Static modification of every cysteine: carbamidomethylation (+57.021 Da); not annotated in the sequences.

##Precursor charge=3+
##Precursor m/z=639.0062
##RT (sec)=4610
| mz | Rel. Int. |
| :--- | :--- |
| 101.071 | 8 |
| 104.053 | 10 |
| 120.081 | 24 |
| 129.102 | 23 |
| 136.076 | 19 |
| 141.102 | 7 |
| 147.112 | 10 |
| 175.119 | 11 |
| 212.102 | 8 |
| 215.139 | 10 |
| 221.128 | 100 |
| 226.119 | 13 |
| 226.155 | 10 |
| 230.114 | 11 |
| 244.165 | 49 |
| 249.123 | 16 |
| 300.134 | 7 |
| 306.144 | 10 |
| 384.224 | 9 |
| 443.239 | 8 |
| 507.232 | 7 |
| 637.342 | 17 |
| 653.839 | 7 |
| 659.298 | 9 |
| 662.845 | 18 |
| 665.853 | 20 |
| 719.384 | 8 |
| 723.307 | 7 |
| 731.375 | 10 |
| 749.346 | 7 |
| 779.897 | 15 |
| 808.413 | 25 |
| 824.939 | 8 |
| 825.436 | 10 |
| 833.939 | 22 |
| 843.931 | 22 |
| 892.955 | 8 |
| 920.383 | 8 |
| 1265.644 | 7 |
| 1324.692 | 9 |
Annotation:
- imm. Q, 101.071
- imm. F, 120.081
- y_1-18, 129.102
- y_1, 147.112
- int(GAT-18), 212.102
- int(TI), 215.139
- a_2, 221.128
- int(PQ), 226.119
- y_2-18, 226.155
- int(GAT), 230.114
- y_2, 244.165
- b_2, 249.123
- b_3, 306.144
- y_4-18, 384.224
- y_12-18^2+, 653.839
- y_12^2+, 662.845
- y_13^2+, 719.384
- y_16-18^2+, 824.939
- y_16-18^2+ iso1, 825.436
- y_16^2+, 833.939
- y_12, 1324.692
Candidate: TFGATIPQRPTLDDGTPK (prob. 0.90)
Modifications: none
Chemical formula: C84H135N23O28
Error: +6.3 ppm
Share of listed intensity explained: 63%
Backbone bonds with an ion: 6 of 17

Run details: The sample was prepared from Dreissena rostriformis bugensis. Proteins were digested with trypsin. The experiment used Q Exactive HF-X as its mass spectrometer.